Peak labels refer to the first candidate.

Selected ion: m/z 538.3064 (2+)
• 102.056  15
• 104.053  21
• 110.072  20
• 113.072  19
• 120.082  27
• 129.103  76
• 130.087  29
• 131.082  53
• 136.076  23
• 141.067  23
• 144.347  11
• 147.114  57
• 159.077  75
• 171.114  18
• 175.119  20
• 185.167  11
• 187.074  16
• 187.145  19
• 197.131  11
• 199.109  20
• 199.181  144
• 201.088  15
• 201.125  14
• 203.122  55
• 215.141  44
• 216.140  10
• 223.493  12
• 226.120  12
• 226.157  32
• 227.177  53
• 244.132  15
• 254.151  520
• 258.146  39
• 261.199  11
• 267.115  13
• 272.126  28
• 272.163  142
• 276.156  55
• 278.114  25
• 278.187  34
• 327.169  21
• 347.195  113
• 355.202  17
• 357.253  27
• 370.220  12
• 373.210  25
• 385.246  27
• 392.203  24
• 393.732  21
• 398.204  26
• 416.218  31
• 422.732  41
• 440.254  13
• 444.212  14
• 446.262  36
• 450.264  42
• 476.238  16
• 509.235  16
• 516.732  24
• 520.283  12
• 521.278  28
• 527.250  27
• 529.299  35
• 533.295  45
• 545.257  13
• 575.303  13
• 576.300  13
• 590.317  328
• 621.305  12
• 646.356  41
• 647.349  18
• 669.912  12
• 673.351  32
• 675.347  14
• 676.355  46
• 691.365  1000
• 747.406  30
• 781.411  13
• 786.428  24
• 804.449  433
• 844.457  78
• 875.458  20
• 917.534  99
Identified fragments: 147.114 is y1 +K, 276.156 is y2 +E, 347.195 is y3 +A, 446.262 is y4 +V, 533.295 is y5 +S, 590.317 is y6 +G, 691.365 is y7 +T, 804.449 is y8 +I, 917.534 is y9 +L, 159.077 is b2 +GT, 272.163 is b3 +L, 385.246 is b4 +I, 129.103 is y1-H2O, 130.087 is y1-NH3, 258.146 is y2-H2O, 673.351 is y7-H2O, 450.264 is y9-H2O^2, 141.067 is b2-H2O, 254.151 is b3-H2O, 131.082 is a2, 357.253 is a4, 529.299 is parent-H2O^2, 171.114 is VA internal, 187.145 is TL-CO internal, 197.131 is TL-H2O internal, 199.181 is LI-CO internal, 201.088 is AE internal, 215.141 is TL internal, 226.120 is GSV-H2O internal, 227.177 is LI internal, 244.132 is GSV internal, 102.056 is immonium E
Best candidate: GTLITGSVAEK
Certainty: almost certain
Modifications: none; Elemental formula: C46H82N12O17; Error: +5.7 ppm; Neutral mass: 1074.598 Da; Cleavage: one end was not made by the enzyme; Residues the ladder does not order: G1-T2

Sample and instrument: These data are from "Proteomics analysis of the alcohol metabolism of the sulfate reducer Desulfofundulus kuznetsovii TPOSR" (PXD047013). Species sampled: Desulfofundulus sp. TPOSR. Experimental condition: strain: TPOSR (DSM 110707); genome: GCF_011393055.1; material: cells; treatment: lactate (20 mM) as electron donor; time: mid-exponential phase. The proteins had been digested by trypsin. Instrument: Orbitrap Exploris 480; fragmentation: HCD.